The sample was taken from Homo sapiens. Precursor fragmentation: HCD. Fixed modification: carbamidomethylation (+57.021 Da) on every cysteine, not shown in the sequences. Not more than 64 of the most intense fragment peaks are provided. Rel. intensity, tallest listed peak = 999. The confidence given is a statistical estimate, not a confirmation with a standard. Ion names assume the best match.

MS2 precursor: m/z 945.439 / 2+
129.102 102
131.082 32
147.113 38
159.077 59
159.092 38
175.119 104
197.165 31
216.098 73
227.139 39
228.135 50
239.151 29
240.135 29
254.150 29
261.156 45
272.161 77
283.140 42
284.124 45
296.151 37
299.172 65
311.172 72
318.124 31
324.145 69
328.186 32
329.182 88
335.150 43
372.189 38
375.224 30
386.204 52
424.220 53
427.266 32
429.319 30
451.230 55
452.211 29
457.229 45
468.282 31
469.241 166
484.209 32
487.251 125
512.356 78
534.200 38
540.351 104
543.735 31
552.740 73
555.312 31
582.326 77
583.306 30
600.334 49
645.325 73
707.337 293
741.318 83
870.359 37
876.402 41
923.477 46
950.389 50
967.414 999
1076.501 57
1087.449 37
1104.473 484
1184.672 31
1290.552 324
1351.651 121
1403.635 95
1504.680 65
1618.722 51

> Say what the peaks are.
131.08,a2
159.08,b2
159.09,immonium W
175.12,y1
216.10,int NT
228.14,int LN
254.15,b3-H2O
272.16,b3
296.15,int WH-CO
299.17,int ALN
311.17,int LNT-H2O
318.12,y2-NH3
324.15,int WH
329.18,int LNT
335.15,y2
386.20,b4
469.24,b5-H2O
484.21,y7++
487.25,b5
534.20,int PECF
543.74,y8-H2O++
552.74,y8++
582.33,b6-H2O
583.31,b6-NH3
600.33,b6
741.32,y5
870.36,y6
923.48,b8
950.39,y7-NH3
967.41,y7
1087.45,y8-NH3
1104.47,y8
1290.55,y9
1403.64,y10
1504.68,y11
1618.72,y12

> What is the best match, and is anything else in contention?
SALNTLWHPECFVCR (0.99)

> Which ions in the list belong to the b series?
b2, b3, b4, b5, b6 and b8.

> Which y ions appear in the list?
y1, y2, y5, y6, y7, y8, y9, y10, y11 and y12.

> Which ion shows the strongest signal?
Peak m/z 967.414 -> y7: the last 7 residues (PECFVCR), charge 1+.

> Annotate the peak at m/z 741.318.
m/z 741.318 is labelled y5, which refers to the last 5 residues (CFVCR), charge 1+.